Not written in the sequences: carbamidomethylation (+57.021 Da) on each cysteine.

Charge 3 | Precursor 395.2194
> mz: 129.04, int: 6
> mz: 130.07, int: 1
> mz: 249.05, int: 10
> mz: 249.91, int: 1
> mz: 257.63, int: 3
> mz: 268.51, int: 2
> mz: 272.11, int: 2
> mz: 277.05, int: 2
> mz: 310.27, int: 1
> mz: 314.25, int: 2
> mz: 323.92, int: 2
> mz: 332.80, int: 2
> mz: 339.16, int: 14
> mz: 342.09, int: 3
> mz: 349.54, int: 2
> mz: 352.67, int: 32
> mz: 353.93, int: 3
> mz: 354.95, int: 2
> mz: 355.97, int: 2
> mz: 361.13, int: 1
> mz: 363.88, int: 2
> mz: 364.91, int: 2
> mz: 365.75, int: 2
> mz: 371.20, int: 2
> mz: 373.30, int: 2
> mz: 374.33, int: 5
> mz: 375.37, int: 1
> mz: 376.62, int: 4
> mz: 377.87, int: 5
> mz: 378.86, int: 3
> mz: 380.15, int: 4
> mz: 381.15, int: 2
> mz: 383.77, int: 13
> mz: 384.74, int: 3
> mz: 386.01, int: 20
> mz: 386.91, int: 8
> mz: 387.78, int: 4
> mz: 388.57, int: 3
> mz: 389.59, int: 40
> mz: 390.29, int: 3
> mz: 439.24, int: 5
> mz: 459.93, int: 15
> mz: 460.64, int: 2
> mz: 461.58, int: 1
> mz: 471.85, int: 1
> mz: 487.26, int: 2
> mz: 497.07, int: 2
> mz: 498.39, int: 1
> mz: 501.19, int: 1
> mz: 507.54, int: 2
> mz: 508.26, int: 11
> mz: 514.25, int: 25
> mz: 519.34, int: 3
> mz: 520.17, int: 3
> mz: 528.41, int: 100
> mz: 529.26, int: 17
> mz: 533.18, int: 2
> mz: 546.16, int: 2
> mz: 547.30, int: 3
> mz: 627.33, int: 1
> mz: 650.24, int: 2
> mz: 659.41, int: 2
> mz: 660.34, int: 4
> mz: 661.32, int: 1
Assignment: KHNQRPTFR
Estimated confidence: 0.35
Could also be: KQETKEAPPR (0.30)
Labelled peaks under the best match: 249.05 is b2-NH3, 339.16 is y5(2+), 352.67 is y8(3+), 380.15 is b3, 389.59 is parent-H2O(3+), 459.93 is y7(2+), 508.26 is b4, 520.17 is y4, 528.41 is y8(2+)

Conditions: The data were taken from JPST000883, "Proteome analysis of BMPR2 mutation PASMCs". The sample material stems from Mus musculus. Sample details: material: pulmonary artery smooth muscle cells; genotype: BMPR2 mutant, PERK conditional knockout; treatment: hypoxia. Proteins were subjected to digestion with trypsin. Recorded on Orbitrap Fusion ETD. Expect fragment mass errors of up to 0.5 m/z.